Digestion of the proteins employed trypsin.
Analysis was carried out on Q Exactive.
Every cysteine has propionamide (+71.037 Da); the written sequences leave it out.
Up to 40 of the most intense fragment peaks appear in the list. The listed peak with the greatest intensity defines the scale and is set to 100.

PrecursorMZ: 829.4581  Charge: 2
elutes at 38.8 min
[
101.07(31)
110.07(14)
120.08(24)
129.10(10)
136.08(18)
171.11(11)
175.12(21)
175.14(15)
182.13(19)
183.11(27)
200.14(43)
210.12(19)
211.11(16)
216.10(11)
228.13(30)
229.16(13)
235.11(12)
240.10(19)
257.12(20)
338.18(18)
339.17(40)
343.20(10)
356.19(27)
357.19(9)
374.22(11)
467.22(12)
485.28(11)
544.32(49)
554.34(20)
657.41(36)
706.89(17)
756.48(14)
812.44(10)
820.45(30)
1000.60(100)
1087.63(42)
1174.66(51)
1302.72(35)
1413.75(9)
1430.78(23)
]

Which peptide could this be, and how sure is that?
QVQQSSPFVIGLQAR (confidence 99%)

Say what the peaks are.
a1 101.07 | immonium F 120.08 | int IG 171.11 | y1 175.12 | a2 200.14 | b2-H2O 210.12 | b2-NH3 211.11 | int QS 216.10 | b2 228.13 | int QQ 257.12 | b3-H2O 338.18 | b3-NH3 339.17 | b3 356.19 | y3-NH3 357.19 | y3 374.22 | b4-NH3 467.22 | y5 544.32 | y6 657.41 | y13-H2O^2 706.89 | y7 756.48 | prec-H2O^2 820.45 | y9 1000.60 | y10 1087.63 | y11 1174.66 | y12 1302.72 | y13-NH3 1413.75 | y13 1430.78

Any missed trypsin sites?
No missed cleavages.

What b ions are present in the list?
b2 and b3.